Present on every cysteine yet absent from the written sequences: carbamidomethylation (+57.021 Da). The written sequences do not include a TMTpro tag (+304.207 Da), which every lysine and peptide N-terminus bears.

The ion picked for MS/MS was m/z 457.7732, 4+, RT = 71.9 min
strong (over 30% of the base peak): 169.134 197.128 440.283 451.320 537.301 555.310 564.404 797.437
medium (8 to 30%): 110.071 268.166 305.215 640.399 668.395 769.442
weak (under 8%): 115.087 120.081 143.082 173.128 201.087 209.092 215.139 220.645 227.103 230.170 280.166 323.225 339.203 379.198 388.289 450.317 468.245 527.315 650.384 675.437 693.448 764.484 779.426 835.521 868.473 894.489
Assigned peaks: 451.320 is y1 +K | 564.404 is y2 +L | 693.448 is y3 +E | 764.484 is y4 +A | 835.521 is y5 +A | 555.310 is b2 +YS | 668.395 is b3 +L | 797.437 is b4 +E | 894.489 is b5 +P | 675.437 is y3-H2O | 537.301 is b2-H2O | 650.384 is b3-H2O | 779.426 is b4-H2O | 440.283 is a1 | 527.315 is a2 | 640.399 is a3 | 769.442 is a4 | 115.087 is internal-AA-CO | 143.082 is internal-AA | 169.134 is internal-PV-CO | 197.128 is internal-PV | 201.087 is internal-AE | 209.092 is internal-EP-H2O | 227.103 is internal-EP | 268.166 is internal-PVA | 339.203 is internal-PVAA | 468.245 is internal-PVAAE | 305.215 is tag ion
Possible sequences:
1. YSLEPVAAELK: 99%
Chemical formula: C72[13C]14H140N14[15N]4O24 | Share of listed intensity explained: 88% | Protein match: Phosphoglycerate kinase 1 (Pgk1, P16617) | Position in protein: 76-86 | Taxon: Rattus norvegicus

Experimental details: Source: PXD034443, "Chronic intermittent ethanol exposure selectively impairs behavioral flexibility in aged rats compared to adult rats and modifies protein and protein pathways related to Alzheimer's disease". Origin (species): Rattus norvegicus. Recorded for this sample: material: hippocampus; time: young adult (8 weeks old at start); tmt mix: ethanol gavage and water gavage rats; fraction: 5. Proteolysis: trypsin. Mass spectrometer: Q Exactive HF.